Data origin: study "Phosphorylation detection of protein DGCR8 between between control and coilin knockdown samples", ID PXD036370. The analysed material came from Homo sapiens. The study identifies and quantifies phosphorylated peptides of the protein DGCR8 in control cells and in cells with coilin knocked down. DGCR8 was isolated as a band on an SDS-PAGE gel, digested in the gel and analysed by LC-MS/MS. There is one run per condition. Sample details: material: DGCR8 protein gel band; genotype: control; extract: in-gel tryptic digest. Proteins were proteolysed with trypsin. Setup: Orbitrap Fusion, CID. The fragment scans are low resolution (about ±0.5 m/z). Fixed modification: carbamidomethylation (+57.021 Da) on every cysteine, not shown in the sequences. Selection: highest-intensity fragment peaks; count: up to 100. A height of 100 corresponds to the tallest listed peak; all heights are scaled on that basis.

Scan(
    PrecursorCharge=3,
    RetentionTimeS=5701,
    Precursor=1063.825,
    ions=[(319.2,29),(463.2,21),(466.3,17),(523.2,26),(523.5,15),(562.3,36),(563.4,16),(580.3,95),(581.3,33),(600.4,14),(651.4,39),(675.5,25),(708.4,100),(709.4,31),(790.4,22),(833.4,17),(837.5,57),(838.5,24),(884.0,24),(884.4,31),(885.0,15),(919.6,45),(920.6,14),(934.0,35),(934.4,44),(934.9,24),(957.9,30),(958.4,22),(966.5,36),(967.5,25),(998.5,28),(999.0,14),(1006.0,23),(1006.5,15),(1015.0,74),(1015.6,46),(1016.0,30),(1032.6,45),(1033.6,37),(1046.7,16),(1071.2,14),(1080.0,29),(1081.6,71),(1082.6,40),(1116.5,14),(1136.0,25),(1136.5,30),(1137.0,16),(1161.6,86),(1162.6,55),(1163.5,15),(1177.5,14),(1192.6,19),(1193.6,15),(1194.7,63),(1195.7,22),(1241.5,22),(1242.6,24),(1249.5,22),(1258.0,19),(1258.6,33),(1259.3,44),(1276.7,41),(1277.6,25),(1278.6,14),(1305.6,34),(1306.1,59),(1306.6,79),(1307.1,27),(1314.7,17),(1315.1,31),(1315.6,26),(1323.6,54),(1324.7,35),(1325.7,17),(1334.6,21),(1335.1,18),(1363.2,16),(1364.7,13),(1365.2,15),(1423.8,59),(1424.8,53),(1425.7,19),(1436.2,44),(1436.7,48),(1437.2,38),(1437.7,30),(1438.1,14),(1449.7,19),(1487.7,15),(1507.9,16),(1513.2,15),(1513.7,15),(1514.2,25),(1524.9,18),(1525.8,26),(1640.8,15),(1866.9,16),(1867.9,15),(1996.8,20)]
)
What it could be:
  VEYAVLDELEDFTDNLELDEEGAGGFTAK (secure)
Calculated mass: 3188.4561 Da
Cleavages seen: 22 of 28
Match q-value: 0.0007
From protein: Microprocessor complex subunit DGCR8 (DGCR8, Q8WYQ5)
Protein positions: 194-222
Neutral mass: 3188.453 Da
Order not shown by the fragments: V1-A4, D14-N15, T27-K29
Fragment ions:
m/z 319.2: y3
m/z 463.2: b4
m/z 466.3: y4
m/z 523.2: y5
m/z 562.3: b5
m/z 580.3: y6
m/z 581.3: y6 isotope
m/z 651.4: y7
m/z 675.5: b6
m/z 708.4: y8
m/z 709.4: y8 isotope
m/z 790.4: b7
m/z 833.4: y16^2
m/z 837.5: y9
m/z 838.5: y9 isotope
m/z 884.0: y17^2
m/z 919.6: b8
m/z 920.6: b8 isotope
m/z 934.4: b16^2
m/z 957.9: y18^2
m/z 966.5: y10
m/z 967.5: y10 isotope
m/z 998.5: b17^2
m/z 1006.0: y19-H2O^2
m/z 1015.0: y19^2
m/z 1032.6: b9
m/z 1033.6: b9 isotope
m/z 1081.6: y11
m/z 1082.6: y11 isotope
m/z 1136.0: y21^2
m/z 1161.6: b10
m/z 1162.6: b10 isotope
m/z 1177.5: b20^2 or y12-NH3
m/z 1194.7: y12
m/z 1195.7: y12 isotope
m/z 1241.5: b21^2
m/z 1258.0: y23^2
m/z 1276.7: b11
m/z 1277.6: b11 isotope
m/z 1306.1: b23^2
m/z 1314.7: y24^2
m/z 1323.6: y13
m/z 1324.7: y13 isotope
m/z 1423.8: b12
m/z 1424.8: b12 isotope
m/z 1436.2: b26^2
m/z 1436.7: y14
m/z 1513.2: b28-H2O^2
m/z 1524.9: b13
m/z 1866.9: b16
m/z 1867.9: b16 isotope